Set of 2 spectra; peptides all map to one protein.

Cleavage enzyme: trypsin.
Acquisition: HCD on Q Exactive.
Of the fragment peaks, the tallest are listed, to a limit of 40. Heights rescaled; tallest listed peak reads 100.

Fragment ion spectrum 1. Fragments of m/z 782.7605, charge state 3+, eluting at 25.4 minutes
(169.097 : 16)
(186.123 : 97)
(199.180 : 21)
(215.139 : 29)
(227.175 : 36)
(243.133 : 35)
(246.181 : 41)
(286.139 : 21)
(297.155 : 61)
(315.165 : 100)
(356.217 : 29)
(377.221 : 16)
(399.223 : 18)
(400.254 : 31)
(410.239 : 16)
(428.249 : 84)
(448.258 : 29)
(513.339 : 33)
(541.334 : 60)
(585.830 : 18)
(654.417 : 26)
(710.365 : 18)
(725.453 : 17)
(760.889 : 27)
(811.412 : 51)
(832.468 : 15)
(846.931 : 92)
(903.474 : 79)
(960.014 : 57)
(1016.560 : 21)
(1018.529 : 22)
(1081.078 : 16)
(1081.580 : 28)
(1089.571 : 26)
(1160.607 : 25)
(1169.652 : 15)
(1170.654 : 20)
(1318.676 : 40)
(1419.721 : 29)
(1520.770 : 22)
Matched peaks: 169.097: b_2-NH3 | 186.123: b_2 | 199.180: int. IL-CO | 215.139: int. EI-CO | 227.175: int. IL | 243.133: int. EI | 246.181: y_2 | 297.155: b_3-H2O | 315.165: b_3 | 356.217: int. EIL | 377.221: y_3 | 400.254: a_4 | 410.239: b_4-H2O | 428.249: b_4 | 448.258: y_4 | 513.339: a_5 | 541.334: b_5 | 654.417: b_6 | 710.365: y_14++ | 725.453: b_7 | 760.889: y_15++ | 811.412: y_16++ | 832.468: y_7 | 846.931: y_17++ | 903.474: y_18++ | 960.014: y_19++ | 1016.560: y_20++ | 1018.529: y_9 | 1081.078: y_21++ | 1081.580: y_21++ isotope | 1089.571: y_10 | 1160.607: y_11 | 1318.676: y_13 | 1419.721: y_14 | 1520.770: y_15
Proposed peptide: GKEILLATTTGTAAADRVEAMVK 99%

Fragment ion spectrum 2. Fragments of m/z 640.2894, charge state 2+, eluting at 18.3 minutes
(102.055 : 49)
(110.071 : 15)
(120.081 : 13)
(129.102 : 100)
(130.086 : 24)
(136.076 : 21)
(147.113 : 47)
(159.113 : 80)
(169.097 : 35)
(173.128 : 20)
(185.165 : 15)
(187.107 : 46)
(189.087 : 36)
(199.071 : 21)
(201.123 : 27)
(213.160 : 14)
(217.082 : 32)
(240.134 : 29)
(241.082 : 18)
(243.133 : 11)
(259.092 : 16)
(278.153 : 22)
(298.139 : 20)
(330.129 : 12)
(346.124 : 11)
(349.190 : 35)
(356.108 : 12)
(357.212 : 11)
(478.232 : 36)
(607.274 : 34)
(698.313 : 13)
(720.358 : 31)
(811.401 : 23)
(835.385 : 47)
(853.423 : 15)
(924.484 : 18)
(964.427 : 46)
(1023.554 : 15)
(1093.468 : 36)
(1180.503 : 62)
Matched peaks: 102.055: imm E | 129.102: y_1-H2O | 130.086: y_1-NH3 | 147.113: y_1 | 159.113: a_2 | 169.097: b_2-H2O | 187.107: b_2 | 189.087: int. SE-CO | 199.071: int. SE-H2O | 217.082: int. SE | 241.082: int. EE-H2O | 243.133: int. LE | 259.092: int. EE | 278.153: y_2 | 298.139: b_3-H2O | 330.129: int. EEA | 346.124: int. SEE | 349.190: y_3 | 478.232: y_4 | 607.274: y_5 | 720.358: y_6 | 835.385: y_7 | 964.427: y_8 | 1093.468: y_9 | 1180.503: y_10
Proposed peptide: VSEEDLEEAMK 99%

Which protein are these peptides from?
Fatty acid/phospholipid synthesis protein PlsX (plsX1, B5Y749, Coprothermobacter proteolyticus).

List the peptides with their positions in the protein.
GKEILLATTTGTAAADRVEAMVK (119-141), VSEEDLEEAMK (362-372).

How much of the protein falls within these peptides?
covered=34; length=379 residues; coverage=9%